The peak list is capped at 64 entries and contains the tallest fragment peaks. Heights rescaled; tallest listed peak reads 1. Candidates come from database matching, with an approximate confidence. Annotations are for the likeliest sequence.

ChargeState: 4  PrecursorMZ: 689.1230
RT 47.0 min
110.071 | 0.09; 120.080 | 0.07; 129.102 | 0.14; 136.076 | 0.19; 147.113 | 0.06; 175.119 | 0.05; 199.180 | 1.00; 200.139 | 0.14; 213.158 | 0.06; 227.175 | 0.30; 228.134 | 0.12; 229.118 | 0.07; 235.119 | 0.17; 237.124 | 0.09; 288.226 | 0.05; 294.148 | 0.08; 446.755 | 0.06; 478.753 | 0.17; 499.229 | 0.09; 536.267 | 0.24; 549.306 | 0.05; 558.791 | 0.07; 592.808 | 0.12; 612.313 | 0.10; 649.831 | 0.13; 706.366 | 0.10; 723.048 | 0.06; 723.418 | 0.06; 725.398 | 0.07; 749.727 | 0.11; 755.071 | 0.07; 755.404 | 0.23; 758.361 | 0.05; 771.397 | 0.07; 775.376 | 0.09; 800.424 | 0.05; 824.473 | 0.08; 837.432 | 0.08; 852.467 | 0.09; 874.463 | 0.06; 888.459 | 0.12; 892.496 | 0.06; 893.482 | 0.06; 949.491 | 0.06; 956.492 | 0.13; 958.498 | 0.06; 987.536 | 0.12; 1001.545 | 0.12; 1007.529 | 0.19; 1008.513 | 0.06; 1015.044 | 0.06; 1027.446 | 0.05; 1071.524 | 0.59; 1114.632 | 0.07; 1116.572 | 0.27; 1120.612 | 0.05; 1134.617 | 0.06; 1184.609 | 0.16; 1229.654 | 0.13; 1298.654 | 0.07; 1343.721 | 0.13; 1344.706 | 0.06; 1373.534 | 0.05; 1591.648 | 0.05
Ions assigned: 147.113 y1+, 294.148 y2+, 549.306 y5+, 956.492 y9+, 478.753 y9++, 1071.524 y10+, 536.267 y10++, 1184.609 y11+, 592.808 y11++, 1298.654 y12+, 649.831 y12++, 706.366 y13++, 958.498 y17++, 1015.044 y18++, 755.071 y20+++, 227.175 b2+, 725.398 b6+, 1001.545 b8+, 1114.632 b9+, 129.102 y1-H2O+, 892.496 y9-CH4SO+, 446.755 y9-CH4SO++, 1007.529 y10-CH4SO+, 1120.612 y11-CH4SO+, 949.491 y17-H2O++, 199.180 a2+, 200.139 internal LN-CO, 213.158 internal LV, 228.134 internal LN, 229.118 internal VE, 235.119 internal PH, 499.229 internal YTPH, 723.418 internal PHIYLV, 110.071 immonium H, 136.076 immonium Y
Leading candidate: LIYTPHIYLVELNIDGVNHAAIM(+15.99)K - 0.99
PTMs: oxidation on M23 | Elemental formula: C127H201N31O35S | Error: +0.2 ppm | Intensity explained: 67% | Bond coverage: 14 of 23 | Order not shown by the fragments: Y3-T4, P5-H6, V10-E11, G16-H19, A20-I22

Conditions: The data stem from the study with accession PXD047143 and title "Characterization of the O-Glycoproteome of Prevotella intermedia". The sample was sourced from Prevotella intermedia ATCC 25611 = DSM 20706. Recorded for this sample: strain: ATCC 25611. Enzymatic digestion was performed using trypsin. The mass spectrometer used for acquisition was Orbitrap Fusion Lumos.